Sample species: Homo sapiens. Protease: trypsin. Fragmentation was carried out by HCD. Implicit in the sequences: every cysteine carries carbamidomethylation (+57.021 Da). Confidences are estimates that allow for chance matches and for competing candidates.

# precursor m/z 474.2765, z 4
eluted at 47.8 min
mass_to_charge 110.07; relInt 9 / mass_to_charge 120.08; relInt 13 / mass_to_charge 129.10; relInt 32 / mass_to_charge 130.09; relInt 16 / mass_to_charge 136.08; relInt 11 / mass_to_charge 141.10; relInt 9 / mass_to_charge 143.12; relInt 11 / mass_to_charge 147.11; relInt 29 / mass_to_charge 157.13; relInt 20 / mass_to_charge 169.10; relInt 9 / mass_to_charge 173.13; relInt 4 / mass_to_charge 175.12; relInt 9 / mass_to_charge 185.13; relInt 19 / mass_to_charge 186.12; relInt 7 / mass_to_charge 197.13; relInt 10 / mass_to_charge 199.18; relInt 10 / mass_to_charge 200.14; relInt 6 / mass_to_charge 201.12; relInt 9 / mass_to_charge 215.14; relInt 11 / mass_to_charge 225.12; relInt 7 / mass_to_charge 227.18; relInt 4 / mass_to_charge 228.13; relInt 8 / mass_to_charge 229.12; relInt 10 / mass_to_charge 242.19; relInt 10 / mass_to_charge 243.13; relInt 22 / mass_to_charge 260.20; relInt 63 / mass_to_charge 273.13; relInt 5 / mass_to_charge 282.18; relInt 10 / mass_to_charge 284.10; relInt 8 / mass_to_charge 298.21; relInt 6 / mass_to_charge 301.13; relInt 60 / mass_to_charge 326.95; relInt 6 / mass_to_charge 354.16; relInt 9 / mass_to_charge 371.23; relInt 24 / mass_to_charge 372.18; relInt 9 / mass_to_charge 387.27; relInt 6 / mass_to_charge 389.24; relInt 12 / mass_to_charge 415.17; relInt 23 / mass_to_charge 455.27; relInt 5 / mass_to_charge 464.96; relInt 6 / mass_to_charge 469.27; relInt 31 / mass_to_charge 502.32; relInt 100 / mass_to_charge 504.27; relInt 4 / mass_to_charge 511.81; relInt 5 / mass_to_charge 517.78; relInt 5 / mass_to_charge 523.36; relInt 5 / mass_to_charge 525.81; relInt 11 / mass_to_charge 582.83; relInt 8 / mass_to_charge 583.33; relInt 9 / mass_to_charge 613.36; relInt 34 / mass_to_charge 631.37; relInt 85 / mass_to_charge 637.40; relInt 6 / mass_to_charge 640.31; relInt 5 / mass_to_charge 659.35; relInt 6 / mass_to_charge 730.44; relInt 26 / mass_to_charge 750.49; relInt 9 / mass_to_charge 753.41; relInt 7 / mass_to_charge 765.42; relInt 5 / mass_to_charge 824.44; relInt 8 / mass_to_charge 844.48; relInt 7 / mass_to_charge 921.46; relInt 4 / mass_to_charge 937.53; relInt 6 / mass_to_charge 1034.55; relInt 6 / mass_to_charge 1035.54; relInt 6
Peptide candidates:
1. YHNPKIALLNVELELK (prob. 99%)
Modifications: none
Matched intensity: 82%
Neutral mass: 1893.077 Da
Residues whose order the peaks leave open: Y1-H2, P4-I6
Marked peaks: [(110.07, "immonium H"), (129.10, "y1-H2O"), (130.09, "y1-NH3"), (136.08, "immonium Y"), (147.11, "y1"), (157.13, "int IA-CO"), (185.13, "int IA"), (199.18, "int LL-CO"), (200.14, "int LN-CO"), (201.12, "int VE-CO"), (215.14, "int EL-CO"), (225.12, "int EL-H2O"), (227.18, "int LL"), (228.13, "int LN"), (229.12, "int VE"), (242.19, "y2-H2O"), (243.13, "int EL"), (260.20, "y2"), (273.13, "a2"), (298.21, "int IAL"), (301.13, "b2"), (354.16, "int ELE-H2O"), (371.23, "y3-H2O"), (372.18, "int ELE"), (389.24, "y3"), (415.17, "b3"), (469.27, "b8²⁺"), (502.32, "y4"), (523.36, "int PKIAL"), (525.81, "b9²⁺"), (582.83, "b10²⁺"), (583.33, "b15³⁺"), (613.36, "y5-H2O"), (631.37, "y5"), (730.44, "y6"), (753.41, "b6"), (824.44, "b7"), (844.48, "y7"), (937.53, "b8")]